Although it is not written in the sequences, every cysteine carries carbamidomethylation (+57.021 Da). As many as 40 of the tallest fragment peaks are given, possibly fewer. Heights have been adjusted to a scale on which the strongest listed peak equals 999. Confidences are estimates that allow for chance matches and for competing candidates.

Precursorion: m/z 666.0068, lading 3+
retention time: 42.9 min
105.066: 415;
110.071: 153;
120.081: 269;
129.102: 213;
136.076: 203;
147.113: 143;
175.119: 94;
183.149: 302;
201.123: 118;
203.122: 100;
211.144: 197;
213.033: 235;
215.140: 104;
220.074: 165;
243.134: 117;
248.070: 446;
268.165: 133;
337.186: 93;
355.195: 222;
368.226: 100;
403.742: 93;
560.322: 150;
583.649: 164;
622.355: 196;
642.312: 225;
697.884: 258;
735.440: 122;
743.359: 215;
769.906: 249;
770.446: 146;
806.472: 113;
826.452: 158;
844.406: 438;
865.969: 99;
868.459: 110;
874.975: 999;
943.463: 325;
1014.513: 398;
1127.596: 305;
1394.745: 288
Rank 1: SCPLGSPAVLAVTTGWSHR
How sure: almost certain, 99%
Theoretical neutral mass: 1994.9996 Da; Intensity explained: 67%; Bonds covered: 11 of 18; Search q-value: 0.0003; Observed mass: 1994.999 Da; Residues whose order the peaks leave open: S1-C2, G5-S6, P7-V9, G15-H18
Interpreted peaks: 874.975 (y17++); 248.070 (b2); 844.406 (y7); 1014.513 (y9); 943.463 (y8); 1127.596 (y10); 183.149 (int(PL-CO)); 1394.745 (y13); 697.884 (y13++); 769.906 (y15++); 642.312 (y5); 355.195 (int(PLGS)); 743.359 (y6); 211.144 (int(PL)); 220.074 (a2); 583.649 (y17+++); 826.452 (y16++); 110.071 (immonium H); 268.165 (int(PLG)); 201.123 (int(VT)); 865.969 (y17-H2O++); 175.119 (y1)

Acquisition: Synthetic tryptic peptides representing human proteins were made in pools of about 1,000 peptides and measured by LC-MS/MS. Runs differ by peptide pool and by fragmentation method (HCD, CID, ETD, EThCD), to build a spectral library for deep-learning spectrum prediction. Experimental condition: run type: standard; material: synthetic tryptic peptide pool. Spectra were recorded on Orbitrap Fusion ETD using HCD fragmentation. Origin: chemical peptide synthesis.